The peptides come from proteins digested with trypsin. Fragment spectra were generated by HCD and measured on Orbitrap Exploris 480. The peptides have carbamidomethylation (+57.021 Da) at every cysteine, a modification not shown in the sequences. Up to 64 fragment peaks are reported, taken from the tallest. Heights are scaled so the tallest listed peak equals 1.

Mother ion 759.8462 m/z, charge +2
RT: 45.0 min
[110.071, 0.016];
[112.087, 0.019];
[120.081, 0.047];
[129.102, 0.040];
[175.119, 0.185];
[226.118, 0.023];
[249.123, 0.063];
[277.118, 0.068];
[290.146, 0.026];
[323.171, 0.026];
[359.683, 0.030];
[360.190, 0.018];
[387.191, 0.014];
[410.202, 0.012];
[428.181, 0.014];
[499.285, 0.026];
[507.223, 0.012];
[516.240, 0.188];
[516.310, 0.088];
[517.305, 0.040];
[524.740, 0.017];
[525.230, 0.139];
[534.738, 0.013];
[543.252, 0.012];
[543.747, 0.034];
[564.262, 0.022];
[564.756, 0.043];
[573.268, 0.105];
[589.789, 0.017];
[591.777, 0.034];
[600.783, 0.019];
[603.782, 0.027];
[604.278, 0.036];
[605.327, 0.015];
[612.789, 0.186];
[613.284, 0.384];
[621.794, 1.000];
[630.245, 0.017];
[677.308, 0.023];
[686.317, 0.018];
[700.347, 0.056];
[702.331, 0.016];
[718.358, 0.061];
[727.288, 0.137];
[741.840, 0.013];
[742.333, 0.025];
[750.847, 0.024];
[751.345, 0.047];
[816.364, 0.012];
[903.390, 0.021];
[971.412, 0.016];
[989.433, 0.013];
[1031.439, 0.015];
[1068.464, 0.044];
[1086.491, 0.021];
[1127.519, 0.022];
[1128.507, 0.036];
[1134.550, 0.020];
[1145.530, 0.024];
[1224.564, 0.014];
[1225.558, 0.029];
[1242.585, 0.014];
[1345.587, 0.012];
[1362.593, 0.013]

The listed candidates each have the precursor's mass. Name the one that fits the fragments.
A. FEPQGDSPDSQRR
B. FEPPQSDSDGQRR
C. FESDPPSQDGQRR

B, peptide FEPPQSDSDGQRR. Matched b and y ions per candidate: 7 for A, 10 for B and 6 for C.

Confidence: 99%
Identified fragments: 112.087 immonium R-NH3 | 120.081 immonium F | 175.119 y1+ | 226.118 int(PQ) | 249.123 a2+ | 277.118 b2+ | 323.171 int(PPQ) | 359.683 y6++ | 410.202 int(PPQS) | 524.740 y9++ | 525.230 int(PPQSD) | 564.262 y10-H2O++ | 564.756 y10-NH3++ | 573.268 y10++ | 612.789 y11-H2O++ | 613.284 y11-NH3++ | 621.794 y11++ | 677.308 y12-H2O++ | 686.317 b6+ | 700.347 y6-H2O+ | 718.358 y6+ | 750.847 prec-H2O++ | 816.364 y7-NH3+ | 903.390 y8-NH3+ | 1031.439 y9-NH3+ | 1127.519 y10-H2O+ | 1128.507 y10-NH3+ | 1145.530 y10+ | 1224.564 y11-H2O+ | 1225.558 y11-NH3+ | 1242.585 y11+